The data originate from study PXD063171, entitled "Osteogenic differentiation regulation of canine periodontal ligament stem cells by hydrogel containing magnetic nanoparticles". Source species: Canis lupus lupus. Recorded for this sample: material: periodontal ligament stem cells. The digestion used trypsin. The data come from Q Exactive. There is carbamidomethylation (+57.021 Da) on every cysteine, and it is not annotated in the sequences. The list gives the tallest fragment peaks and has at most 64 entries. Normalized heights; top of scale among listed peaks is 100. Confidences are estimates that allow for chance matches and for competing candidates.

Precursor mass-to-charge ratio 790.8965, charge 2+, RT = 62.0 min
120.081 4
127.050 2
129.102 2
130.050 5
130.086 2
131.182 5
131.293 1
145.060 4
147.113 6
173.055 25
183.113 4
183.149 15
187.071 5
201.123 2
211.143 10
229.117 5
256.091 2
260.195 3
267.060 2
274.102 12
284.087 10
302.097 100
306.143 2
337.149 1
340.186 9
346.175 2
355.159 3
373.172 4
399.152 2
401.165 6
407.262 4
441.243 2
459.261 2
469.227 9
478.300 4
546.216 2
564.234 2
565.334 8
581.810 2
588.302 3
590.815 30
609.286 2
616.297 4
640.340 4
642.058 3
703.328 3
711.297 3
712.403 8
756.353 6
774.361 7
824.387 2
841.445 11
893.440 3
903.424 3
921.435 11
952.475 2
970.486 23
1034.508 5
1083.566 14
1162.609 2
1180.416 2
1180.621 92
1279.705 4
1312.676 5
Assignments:
y1 +K: 147.11
y2 +I: 260.20
y3 +F: 407.26
y4 +A: 478.30
y5 +S: 565.33
y6 +F: 712.40
y7 +E: 841.45
y8 +E: 970.49
y9 +L: 1083.57
y10 +P: 1180.62
y10(2+): 590.82
y11 +V: 1279.71
y11(2+): 640.34
b2 +DG: 173.06
b3 +E: 302.10
b4 +V: 401.17
y1-H2O: 129.10
y1-NH3: 130.09
y8-H2O: 952.48
y10-H2O: 1162.61
y10-H2O(2+): 581.81
b3-H2O: 284.09
a2: 145.06
a3: 274.10
a4: 373.17
PL-CO internal: 183.15
GE internal: 187.07
EV-CO internal: 201.12
PL internal: 211.14
EV internal: 229.12
FSA internal: 306.14
PLE internal: 340.19
PLEE internal: 469.23
PLEEF internal: 616.30
PLEEFS internal: 703.33
immonium F: 120.08
Likeliest peptide: DGEVPLEEFSAFIK
Assignment confidence: near certain
Mods: none
Molecular formula: C73H109N15O24
Calculated mass: 1579.7770 Da
Explained intensity: 83%
Neutral mass: 1579.778 Da